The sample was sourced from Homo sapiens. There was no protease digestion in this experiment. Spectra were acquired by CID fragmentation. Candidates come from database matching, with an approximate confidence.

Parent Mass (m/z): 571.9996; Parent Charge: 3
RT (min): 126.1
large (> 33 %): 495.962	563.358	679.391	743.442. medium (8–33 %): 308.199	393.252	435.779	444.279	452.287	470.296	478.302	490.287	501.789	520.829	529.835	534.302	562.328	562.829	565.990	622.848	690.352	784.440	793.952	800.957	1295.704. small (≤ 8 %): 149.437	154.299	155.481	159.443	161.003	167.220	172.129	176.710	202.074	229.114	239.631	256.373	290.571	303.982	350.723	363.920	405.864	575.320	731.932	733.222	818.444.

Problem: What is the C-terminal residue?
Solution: K, lysine.

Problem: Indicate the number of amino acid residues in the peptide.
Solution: 15 residues.

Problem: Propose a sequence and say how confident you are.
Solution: LDKLIELAKDMPSLK (99%)

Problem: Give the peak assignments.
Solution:
* 229.114 = b2
* 444.279 = y4
* 452.287 = b4-H2O
* 470.296 = b4
* 495.962 = y13+++
* 501.789 = y9++
* 534.302 = y14+++
* 565.990 = precursor-H2O+++
* 575.320 = y5
* 622.848 = y11++
* 679.391 = y12++
* 690.352 = y6
* 743.442 = y13++
* 784.440 = b14++
* 800.957 = y14++
* 818.444 = y7